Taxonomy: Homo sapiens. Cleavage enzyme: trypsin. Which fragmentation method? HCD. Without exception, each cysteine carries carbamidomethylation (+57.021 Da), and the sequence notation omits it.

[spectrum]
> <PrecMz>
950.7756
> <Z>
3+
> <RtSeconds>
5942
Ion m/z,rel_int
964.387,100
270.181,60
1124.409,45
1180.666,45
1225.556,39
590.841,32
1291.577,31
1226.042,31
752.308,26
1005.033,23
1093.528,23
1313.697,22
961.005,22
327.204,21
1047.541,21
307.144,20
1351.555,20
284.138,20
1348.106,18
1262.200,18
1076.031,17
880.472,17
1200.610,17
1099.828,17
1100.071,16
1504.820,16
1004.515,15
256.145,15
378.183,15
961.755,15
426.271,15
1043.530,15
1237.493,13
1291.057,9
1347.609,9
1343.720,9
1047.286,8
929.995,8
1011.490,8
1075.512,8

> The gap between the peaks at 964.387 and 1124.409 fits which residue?
The gap equals 160.022 and corresponds to cysteine (C) with carbamidomethylation, which has a residue mass of 160.031.

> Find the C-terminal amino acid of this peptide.
Lysine, i.e. K.

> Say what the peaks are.
- y2, 307.144
- y3, 378.183
- y6, 752.308
- y8, 964.387
- y9, 1124.409
- y10, 1237.493
- y11, 1351.555
- y17++, 1075.512
- y20++, 1225.556
- y21++, 1291.057
- y22++, 1347.609
- b2, 270.181
- b10, 1200.610
- b11, 1313.697
- y22++ isotope, 1348.106

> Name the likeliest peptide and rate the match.
(carb)-ILMGNEELTRLWNLCPDNMEACK
ID confidence: high